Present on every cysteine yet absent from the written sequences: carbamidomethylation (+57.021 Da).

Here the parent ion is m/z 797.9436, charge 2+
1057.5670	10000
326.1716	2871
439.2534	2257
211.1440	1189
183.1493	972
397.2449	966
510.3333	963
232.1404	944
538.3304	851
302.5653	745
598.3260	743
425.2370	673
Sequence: LPIDVPAGVTVSVDGR (highly likely, 90%)
Elemental formula: C70H119N19O23; Monoisotopic mass: 1593.8726 Da; Error: +0.0 ppm; Matched intensity: 85%; Source protein: Large ribosomal subunit protein uL6 (rplF, A0AAD3X3L4); Location: 7-22; Neutral mass: 1593.873 Da; Residues whose order the peaks leave open: L1-P2, I3-D4, P6-D14, G15-R16
Peak identities: 232.1404: y2 +GR, 1057.5670: y11, 211.1440: b2 +LP, 439.2534: b4 +ID, 538.3304: b5 +V, 183.1493: a2, 326.1716: int. PID, 425.2370: int. PIDV

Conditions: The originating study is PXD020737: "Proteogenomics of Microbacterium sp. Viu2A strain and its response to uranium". The sample material stems from Microbacterium sp. Experimental condition: strain: Viu2A. The protein sample was treated with trypsin for digestion. MS/MS acquired on Q Exactive HF.